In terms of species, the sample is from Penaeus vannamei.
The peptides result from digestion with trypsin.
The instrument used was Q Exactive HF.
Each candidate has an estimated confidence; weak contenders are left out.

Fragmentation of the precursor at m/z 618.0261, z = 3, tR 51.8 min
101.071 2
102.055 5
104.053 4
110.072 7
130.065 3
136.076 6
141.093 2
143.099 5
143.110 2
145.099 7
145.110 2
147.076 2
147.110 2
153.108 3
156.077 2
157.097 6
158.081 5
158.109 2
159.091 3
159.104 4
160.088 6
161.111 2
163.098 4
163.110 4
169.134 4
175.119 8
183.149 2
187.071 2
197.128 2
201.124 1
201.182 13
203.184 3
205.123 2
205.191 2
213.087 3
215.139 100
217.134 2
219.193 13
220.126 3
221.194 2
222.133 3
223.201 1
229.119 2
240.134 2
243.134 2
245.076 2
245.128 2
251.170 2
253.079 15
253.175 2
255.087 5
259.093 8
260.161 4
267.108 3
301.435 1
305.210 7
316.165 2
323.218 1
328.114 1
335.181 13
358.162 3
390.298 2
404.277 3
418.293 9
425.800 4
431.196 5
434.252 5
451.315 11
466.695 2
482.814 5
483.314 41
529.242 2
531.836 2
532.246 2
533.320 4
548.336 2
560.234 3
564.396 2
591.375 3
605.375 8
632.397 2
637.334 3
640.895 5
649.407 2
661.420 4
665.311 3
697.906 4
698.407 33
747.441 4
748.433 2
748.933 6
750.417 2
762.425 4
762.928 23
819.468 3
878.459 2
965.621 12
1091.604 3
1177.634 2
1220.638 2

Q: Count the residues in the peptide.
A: A total of 11 residues.

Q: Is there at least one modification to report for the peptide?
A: Yep: an iTRAQ 8-plex tag on the N-terminus and an iTRAQ 8-plex tag on K2.

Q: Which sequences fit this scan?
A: [iTRAQ8plex]-LK[iTRAQ8plex]DPFADELPV
Estimated probability: 0.99

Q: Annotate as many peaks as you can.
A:
215.139	y2 +PV
418.293	b1 +[iTRAQ8plex]-L
425.800	b2 2+ +K[iTRAQ8plex]
965.621	b3 +D
483.314	b3 2+
531.836	b4 2+ +P
605.375	b5 2+ +F
640.895	b6 2+ +A
698.407	b7 2+ +D
762.928	b8 2+ +E
819.468	b9 2+ +L
197.128	y2-H2O
390.298	a1
187.071	internal AD
213.087	internal DP
217.134	internal PF-CO
243.134	internal EL
245.076	internal DE
245.128	internal PF
316.165	internal PFA
358.162	internal DEL
548.336	internal K[iTRAQ8plex]D
560.234	internal PFADE
102.055	imm E
305.210	cleaved tag

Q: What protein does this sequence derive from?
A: aconitate hydratase (C7M84_009136, A0A423UAG5), residues 544 to 554.

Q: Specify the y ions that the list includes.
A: y2.

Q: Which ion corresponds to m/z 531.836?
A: m/z 531.836 corresponds to b4 2+, i.e. the first 4 residues (LKDP), charge 2+.